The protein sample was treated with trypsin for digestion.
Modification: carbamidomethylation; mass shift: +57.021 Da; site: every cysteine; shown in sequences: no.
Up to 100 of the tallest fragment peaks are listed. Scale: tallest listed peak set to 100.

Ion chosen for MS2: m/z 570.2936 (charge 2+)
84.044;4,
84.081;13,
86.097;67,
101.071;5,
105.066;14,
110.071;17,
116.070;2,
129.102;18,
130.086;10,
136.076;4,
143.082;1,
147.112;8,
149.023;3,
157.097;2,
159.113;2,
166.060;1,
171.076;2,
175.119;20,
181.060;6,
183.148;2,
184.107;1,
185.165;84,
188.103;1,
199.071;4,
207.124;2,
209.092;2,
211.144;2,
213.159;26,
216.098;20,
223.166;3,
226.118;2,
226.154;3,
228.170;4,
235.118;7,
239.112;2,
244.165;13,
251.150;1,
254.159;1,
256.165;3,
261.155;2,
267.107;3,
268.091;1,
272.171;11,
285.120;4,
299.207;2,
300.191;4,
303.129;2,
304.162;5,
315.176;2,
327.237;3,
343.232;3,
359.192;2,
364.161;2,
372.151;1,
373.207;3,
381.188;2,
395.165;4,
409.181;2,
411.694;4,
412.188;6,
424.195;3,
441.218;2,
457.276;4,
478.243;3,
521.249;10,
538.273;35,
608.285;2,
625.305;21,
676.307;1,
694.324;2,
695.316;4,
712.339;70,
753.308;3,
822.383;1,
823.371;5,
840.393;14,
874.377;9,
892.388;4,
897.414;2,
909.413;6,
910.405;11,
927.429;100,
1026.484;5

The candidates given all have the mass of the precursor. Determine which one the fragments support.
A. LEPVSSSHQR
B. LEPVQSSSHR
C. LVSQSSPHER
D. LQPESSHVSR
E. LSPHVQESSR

The answer is C. b and y ions matched in the spectrum: 2 for A, 2 for B, 11 for C, 2 for D and 2 for E.

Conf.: 99%
Assignments:
175.119,y1
304.162,y2
441.218,y3
538.273,y4
625.305,y5
712.339,y6
840.393,y7
927.429,y8
1026.484,y9
213.159,b2
300.191,b3
424.195,y3-NH3
521.249,y4-NH3
608.285,y5-NH3
694.324,y6-H2O
695.316,y6-NH3
822.383,y7-H2O
823.371,y7-NH3
411.694,y7-H2O++
412.188,y7-NH3++
909.413,y8-H2O
910.405,y8-NH3
185.165,a2
188.103,internal SQ-CO
207.124,internal PH-CO
216.098,internal SQ
235.118,internal PH
239.112,internal HE-CO
267.107,internal HE
285.120,internal SQS-H2O
303.129,internal SQS
364.161,internal PHE
409.181,internal SSPH
84.044,immonium E-H2O
86.097,immonium L/I
101.071,immonium Q
110.071,immonium H